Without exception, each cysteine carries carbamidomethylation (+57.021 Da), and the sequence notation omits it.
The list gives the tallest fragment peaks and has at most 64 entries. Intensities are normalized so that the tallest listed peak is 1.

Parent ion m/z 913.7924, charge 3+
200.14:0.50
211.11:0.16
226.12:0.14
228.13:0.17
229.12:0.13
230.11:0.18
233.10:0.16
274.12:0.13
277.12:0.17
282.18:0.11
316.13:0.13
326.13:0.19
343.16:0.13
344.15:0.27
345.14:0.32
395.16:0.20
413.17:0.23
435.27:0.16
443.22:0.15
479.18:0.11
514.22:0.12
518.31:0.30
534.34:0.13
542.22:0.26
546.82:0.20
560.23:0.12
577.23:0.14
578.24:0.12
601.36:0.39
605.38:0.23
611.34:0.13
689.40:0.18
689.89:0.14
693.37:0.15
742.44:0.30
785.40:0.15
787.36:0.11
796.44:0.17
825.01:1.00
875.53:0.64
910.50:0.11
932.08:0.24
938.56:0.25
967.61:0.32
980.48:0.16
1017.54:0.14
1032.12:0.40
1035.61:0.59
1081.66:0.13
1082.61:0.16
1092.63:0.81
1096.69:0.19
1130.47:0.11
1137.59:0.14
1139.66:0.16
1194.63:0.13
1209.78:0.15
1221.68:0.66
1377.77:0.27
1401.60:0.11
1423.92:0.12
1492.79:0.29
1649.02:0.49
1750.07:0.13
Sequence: QVDSFEVDLDVDGVEGPPVHAVFIR (confidence 0.99)
Molecular formula: C123H187N31O40; Calculated monoisotopic mass: 2738.3552 Da; Matched intensity: 48%; Backbone bonds with an ion: 15 of 24; Protein: Pyridoxal 5'-phosphate synthase subunit PdxT (pdxT, Q0RNV0); Protein positions: 116-140; Taxon: Frankia alni; Neutral mass: 2738.355 Da; Residues whose order the peaks leave open: Q1-V2, S4-E6, V7-D8, L9-D10, G13-V14, P18-V19, F23-R25
Matched peaks:
- 200.14: a(2)+
- 211.11: b(2)-NH3+
- 228.13: b(2)+
- 229.12: int(EV)
- 277.12: int(FE)
- 326.13: b(3)-NH3+
- 343.16: b(3)+
- 344.15: int(EVD)
- 413.17: b(4)-NH3+
- 435.27: y(3)+
- 443.22: int(VDLD)
- 479.18: int(DSFE)
- 518.31: y(9)++
- 534.34: y(4)+
- 546.82: y(10)++
- 560.23: b(5)-NH3+
- 605.38: y(5)+
- 611.34: y(11)++
- 742.44: y(6)+
- 787.36: b(7)-H2O+
- 796.44: y(15)++
- 910.50: y(17)++
- 938.56: y(8)+
- 1017.54: y(19)++
- 1035.61: y(9)+
- 1092.63: y(10)+
- 1221.68: y(11)+
- 1377.77: y(13)+
- 1492.79: y(14)+

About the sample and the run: The analysed material came from Frankia alni ACN14a. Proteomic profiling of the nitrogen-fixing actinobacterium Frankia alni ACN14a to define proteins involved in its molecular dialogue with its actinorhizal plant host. Sample conditions: strain: ACN14a. The proteins underwent trypsin digestion. Run on Q Exactive.